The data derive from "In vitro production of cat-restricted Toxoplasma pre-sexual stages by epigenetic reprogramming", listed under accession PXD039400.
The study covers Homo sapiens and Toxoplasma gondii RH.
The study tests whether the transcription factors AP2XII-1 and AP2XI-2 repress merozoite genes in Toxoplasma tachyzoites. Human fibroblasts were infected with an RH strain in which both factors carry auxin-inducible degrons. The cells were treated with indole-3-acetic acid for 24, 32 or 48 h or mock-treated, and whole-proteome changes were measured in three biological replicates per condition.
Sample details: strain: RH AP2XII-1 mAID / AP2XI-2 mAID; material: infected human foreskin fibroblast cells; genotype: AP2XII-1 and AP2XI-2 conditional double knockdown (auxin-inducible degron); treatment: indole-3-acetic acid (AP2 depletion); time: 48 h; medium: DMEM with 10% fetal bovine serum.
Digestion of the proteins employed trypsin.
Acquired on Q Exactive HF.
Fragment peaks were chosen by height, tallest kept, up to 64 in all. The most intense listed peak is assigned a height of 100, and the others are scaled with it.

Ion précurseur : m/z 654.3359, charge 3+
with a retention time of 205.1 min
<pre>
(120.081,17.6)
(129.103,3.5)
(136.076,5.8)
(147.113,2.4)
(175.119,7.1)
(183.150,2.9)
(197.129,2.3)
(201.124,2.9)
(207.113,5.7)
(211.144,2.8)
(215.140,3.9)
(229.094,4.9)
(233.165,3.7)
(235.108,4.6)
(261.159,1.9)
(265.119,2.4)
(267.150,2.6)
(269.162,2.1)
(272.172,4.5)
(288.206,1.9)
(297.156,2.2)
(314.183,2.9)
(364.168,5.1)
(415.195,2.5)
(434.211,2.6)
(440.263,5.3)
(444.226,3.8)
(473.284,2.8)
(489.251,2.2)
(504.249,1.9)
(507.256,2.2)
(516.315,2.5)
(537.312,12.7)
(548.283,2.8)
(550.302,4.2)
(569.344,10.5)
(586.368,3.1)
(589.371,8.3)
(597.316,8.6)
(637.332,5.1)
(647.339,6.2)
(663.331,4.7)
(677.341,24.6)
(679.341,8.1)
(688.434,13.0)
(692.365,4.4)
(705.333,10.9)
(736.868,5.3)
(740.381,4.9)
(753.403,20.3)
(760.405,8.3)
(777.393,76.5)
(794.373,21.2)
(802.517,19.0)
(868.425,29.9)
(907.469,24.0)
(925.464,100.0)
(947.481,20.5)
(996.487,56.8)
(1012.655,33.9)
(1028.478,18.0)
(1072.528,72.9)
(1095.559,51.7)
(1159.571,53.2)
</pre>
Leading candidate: GGNIFITYVQDVGSTHPR [0.99]
Calculated mass: 1959.9803 Da | Precursor mass error: +2.9 ppm | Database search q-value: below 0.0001 | Residues the ladder does not order: G1-N3, I4-F5, I6-Y8, V12-G13, S14-H16
Fragment ions: {"immonium F": 120.081, "immonium Y": 136.076, "y1": 175.119, "b3": 229.094, "y2": 272.172, "b5": 489.251, "y10^2": 548.283, "y5": 597.316, "y7": 753.403, "y8": 868.425, "y9": 996.487, "y10": 1095.559}